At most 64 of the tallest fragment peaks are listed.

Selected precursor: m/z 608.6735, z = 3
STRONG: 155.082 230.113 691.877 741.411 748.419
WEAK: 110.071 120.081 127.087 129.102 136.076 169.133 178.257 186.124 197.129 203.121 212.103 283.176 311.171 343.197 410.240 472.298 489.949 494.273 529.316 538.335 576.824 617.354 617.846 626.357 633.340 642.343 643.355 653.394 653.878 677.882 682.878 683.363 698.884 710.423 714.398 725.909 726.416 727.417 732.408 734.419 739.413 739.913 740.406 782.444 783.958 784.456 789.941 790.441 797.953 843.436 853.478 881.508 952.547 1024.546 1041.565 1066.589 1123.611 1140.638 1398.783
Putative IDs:
* VPGGVKTIEANGKMVIPGG - 99%
PTMs: none
Monoisotopic mass: 1822.9975 Da
Precursor mass error: +0.6 ppm
Explained intensity: 65%
Bond coverage: 12 of 18
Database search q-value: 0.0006
Measured neutral mass: 1822.999 Da
Annotated peaks: 127.087 = internal PG-CO, 155.082 = internal PG, 169.133 = a2, 186.124 = internal GK, 197.129 = b2, 212.103 = y3-H2O, 230.113 = y3, 283.176 = a4, 311.171 = b4, 343.197 = y4, 410.240 = b5, 472.298 = internal KMVI, 538.335 = b6, 617.354 = b13-H2O++, 617.846 = b13-NH3++, 626.357 = b13++, 682.878 = b14-H2O++, 683.363 = b14-NH3++, 691.877 = b14++, 698.884 = y14-H2O++, 732.408 = b15-H2O++, 741.411 = b15++, 748.419 = y15-H2O++, 797.953 = b16++, 881.508 = b9, 952.547 = b10, 1066.589 = b11, 1123.611 = b12

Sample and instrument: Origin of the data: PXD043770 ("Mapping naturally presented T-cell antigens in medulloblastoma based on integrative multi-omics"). Sample source (organism): Homo sapiens. The sample: material: brain tumor tissue; clinical group: medulloblastoma; extract: HLA class II immunoprecipitation (Tü39 and L243). Protease treatment was omitted before the peptides were measured. MS/MS on Orbitrap Fusion Lumos, fragmentation by HCD.